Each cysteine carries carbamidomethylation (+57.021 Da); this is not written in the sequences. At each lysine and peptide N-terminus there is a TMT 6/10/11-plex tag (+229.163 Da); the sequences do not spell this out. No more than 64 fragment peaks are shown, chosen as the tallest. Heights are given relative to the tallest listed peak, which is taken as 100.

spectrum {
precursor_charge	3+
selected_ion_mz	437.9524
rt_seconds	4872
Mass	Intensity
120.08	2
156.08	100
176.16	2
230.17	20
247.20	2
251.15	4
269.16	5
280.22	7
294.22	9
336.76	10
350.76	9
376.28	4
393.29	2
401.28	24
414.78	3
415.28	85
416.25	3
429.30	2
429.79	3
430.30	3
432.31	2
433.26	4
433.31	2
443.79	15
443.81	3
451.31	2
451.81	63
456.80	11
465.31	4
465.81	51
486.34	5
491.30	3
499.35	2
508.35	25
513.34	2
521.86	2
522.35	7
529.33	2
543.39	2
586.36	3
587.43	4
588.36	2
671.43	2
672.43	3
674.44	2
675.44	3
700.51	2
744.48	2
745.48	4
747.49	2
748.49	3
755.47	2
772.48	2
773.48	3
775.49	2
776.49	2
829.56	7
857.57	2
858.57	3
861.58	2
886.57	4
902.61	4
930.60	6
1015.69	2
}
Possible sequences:
1. KLETLLH (prob. 98%)
Modifications: only the fixed ones
Precursor mass error: +2.0 ppm
Share of listed intensity explained: 56%
Backbone bonds with an ion: 6 of 6
From protein: Syntaphilin (Snph, Q80U23)
Protein positions: 176-182
Taxon: Mus musculus
Observed mass: 1310.835 Da
Peptide ends: one end was not made by the enzyme
Stretches of unproven order: none
Assignments: 156.08 = y1 +H | 269.16 = y2 +L | 587.43 = b1 +K | 294.22 = b1²⁺ | 700.51 = b2 +L | 350.76 = b2²⁺ | 829.56 = b3 +E | 415.28 = b3²⁺ | 930.60 = b4 +T | 465.81 = b4²⁺ | 522.35 = b5²⁺ +L | 251.15 = y2-H2O | 456.80 = b4-H2O²⁺ | 513.34 = b5-H2O²⁺ | 902.61 = a4 | 230.17 = cleaved tag

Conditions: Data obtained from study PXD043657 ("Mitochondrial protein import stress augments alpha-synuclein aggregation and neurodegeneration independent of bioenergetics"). Sample source (organism): Mus musculus. Experimental condition: material: spinal cord, Triton X-100 insoluble fraction; extract: 0.5% Triton X-100 insoluble fraction. Proteolysis was carried out with trypsin. MS/MS acquired on Orbitrap Fusion Lumos.